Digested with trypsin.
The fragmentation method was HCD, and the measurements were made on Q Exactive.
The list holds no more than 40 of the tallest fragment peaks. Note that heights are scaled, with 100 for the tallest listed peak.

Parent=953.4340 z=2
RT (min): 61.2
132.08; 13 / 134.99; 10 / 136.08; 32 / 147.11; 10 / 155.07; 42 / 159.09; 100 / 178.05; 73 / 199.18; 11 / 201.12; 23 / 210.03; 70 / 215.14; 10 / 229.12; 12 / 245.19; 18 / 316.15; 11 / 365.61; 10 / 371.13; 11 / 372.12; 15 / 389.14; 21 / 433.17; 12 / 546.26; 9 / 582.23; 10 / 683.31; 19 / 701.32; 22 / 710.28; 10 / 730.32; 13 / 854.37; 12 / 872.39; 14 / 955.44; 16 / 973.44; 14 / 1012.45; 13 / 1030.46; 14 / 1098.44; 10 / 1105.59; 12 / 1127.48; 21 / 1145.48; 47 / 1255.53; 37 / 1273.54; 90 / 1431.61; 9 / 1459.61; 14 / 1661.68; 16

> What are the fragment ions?
immonium Y 136.08, immonium W 159.09, int DL-CO 201.12, int TI 215.14, int DL 229.12, y2 245.19, int SDL 316.15, int WSD-H2O 371.13, int WSD 389.14, b4-H2O 433.17, b5-H2O 546.26, b6-H2O 683.31, b6 701.32, b13 2+ 730.32, b8-H2O 854.37, b8 872.39, b9-H2O 955.44, b9 973.44, b10-H2O 1012.45, b10 1030.46, b11-H2O 1127.48, b11 1145.48, b12-H2O 1255.53, b12 1273.54, b13 1459.61, b15 1661.68

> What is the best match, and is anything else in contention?
EGYTIHGNTGDQWSDLL
Conf.: 99%

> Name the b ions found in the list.
b6, b8, b9, b10, b11, b12, b13 and b15.